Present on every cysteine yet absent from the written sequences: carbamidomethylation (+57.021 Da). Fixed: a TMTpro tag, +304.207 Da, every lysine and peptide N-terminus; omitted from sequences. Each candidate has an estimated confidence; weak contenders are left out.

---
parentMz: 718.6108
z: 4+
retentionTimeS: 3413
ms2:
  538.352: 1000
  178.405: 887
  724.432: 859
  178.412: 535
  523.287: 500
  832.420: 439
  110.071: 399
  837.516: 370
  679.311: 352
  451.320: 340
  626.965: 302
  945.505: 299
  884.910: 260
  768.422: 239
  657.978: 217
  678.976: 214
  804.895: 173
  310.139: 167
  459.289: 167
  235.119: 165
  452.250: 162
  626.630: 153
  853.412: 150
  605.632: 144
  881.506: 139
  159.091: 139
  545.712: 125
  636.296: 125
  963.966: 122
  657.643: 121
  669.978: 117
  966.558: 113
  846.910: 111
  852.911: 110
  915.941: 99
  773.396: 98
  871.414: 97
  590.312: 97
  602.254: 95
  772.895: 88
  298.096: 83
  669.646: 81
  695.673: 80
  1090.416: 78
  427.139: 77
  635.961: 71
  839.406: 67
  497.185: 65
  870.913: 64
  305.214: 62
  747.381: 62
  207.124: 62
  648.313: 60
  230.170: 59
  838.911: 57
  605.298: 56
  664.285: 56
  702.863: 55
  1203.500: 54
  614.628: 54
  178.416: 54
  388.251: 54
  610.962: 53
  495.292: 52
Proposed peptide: M[+15.9949]APPDLPHWQDCHELWSK, probability 99%
Precursor error: +0.4 ppm | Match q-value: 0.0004 | Measured neutral mass: 2870.414 Da | Residues the ladder does not order: P3-D5, P7-H8, W9-Q10
Peak annotations: y2 at 538.352; y3 at 724.432; b2 at 523.287; b5 at 832.420; imm H at 110.071; y4 at 837.516; b14^3+i at 679.311; y1 at 451.320; b6 at 945.505; b12^2 at 884.910; b5-64 at 768.422; b14^3 at 678.976; b11^2 at 804.895; internal PPD at 310.139; b2-64 at 459.289; internal PH at 235.119; b1 at 452.250; b6-64 at 881.506; imm W at 159.091; b13^3+i at 636.296; y12^2 at 963.966; y5 at 966.558; y10^2 at 846.910; b8^2 at 590.312; internal CH at 298.096; internal CHE at 427.139; b13^3 at 635.961; intact tag at 305.214; b10^2 at 747.381; internal PH-28 at 207.124; internal PHWQD at 664.285; a2 at 495.292

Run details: The sample was sourced from Homo sapiens. Experimental condition: strain: HCT116; material: cell lysate; extract: soluble fraction after 48-58 °C heat gradient; multiplexed treatments: water control, O-acetyl-ADP-ribose, ADP-ribose, nicotinamide, NAD, AMP (1 mM each). For digestion, trypsin was used. Fragmentation was carried out by HCD, with Orbitrap Fusion Lumos as the instrument.